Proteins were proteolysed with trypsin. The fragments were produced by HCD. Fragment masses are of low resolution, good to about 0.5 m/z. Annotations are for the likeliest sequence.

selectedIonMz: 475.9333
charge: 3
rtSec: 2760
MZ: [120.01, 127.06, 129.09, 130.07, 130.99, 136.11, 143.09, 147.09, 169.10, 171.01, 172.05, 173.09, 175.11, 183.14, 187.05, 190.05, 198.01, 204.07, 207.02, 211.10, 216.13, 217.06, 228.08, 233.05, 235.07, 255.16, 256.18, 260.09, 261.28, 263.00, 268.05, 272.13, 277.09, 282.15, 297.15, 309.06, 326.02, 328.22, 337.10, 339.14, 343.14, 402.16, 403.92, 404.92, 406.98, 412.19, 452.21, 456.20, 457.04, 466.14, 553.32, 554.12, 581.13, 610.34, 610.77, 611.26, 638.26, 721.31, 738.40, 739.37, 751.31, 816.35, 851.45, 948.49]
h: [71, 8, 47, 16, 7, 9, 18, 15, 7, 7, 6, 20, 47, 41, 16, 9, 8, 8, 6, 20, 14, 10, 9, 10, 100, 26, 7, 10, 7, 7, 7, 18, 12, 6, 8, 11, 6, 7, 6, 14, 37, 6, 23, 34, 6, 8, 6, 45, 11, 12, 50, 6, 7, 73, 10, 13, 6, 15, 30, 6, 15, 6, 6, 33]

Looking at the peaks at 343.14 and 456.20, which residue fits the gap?
Spacing 113.06 -> leucine or isoleucine (L/I), residue mass 113.08.

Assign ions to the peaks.
175.11: y(1) +R; 272.13: y(2) +P; 343.14: y(3) +A; 456.20: y(4) +L; 553.32: y(5) +P; 277.09: y(5)²⁺; 610.34: y(6) +G; 738.40: y(7) +Q; 851.45: y(8) +I; 948.49: y(9) +P; 263.00: b(2) +DF; 816.35: b(7); 255.16: y(2)-NH3; 235.07: a(2); 120.01: immonium F; 457.04: y(4) 13C; 739.37: y(7) 13C

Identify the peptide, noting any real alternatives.
1. DFSKPIQGPLAPR | 99%

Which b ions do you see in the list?
b2 and b7.